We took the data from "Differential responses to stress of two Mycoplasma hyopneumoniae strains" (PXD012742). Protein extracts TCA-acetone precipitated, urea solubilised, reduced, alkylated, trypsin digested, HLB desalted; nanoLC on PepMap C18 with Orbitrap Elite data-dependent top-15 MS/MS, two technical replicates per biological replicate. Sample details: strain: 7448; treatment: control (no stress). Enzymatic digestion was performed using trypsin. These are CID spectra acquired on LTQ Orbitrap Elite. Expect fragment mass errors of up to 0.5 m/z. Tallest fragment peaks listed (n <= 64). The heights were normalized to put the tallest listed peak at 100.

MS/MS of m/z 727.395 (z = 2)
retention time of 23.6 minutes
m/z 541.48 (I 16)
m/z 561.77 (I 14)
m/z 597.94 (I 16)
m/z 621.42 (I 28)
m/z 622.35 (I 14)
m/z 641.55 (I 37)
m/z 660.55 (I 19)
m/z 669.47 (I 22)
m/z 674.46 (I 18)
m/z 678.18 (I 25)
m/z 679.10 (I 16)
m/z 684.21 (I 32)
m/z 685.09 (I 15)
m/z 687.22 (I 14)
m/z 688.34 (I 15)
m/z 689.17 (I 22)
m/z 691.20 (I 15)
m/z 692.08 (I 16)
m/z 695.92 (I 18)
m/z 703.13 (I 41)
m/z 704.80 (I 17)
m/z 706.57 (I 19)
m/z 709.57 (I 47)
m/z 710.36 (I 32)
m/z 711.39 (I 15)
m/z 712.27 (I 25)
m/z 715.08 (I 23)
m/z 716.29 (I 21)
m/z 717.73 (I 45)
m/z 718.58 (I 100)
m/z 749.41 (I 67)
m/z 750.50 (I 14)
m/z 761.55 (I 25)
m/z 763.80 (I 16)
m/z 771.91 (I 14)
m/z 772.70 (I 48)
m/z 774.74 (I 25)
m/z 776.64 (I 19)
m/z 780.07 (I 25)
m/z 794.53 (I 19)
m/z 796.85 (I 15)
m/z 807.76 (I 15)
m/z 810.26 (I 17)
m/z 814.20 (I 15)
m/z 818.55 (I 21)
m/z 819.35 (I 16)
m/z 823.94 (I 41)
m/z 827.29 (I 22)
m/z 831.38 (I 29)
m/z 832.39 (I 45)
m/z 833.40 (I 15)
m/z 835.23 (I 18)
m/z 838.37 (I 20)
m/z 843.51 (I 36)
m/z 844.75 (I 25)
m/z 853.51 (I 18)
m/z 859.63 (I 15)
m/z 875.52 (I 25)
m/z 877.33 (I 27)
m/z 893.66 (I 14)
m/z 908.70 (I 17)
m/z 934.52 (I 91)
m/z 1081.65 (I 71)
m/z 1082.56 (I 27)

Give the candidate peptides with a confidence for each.
ATSIFGKAEFVGAR (confidence 99%)

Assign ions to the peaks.
mz,ion
718.58,precursor-H2O++
934.52,y9
1081.65,y10
749.41,y7
641.55,y12++
1082.56,y10 iso1
678.18,y6
541.48,y10++
692.08,y13++
688.34,b7-NH3
750.50,y7 iso1

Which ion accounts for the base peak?
At m/z 718.58 the ion is precursor-H2O++, which denotes the whole peptide after loss of water.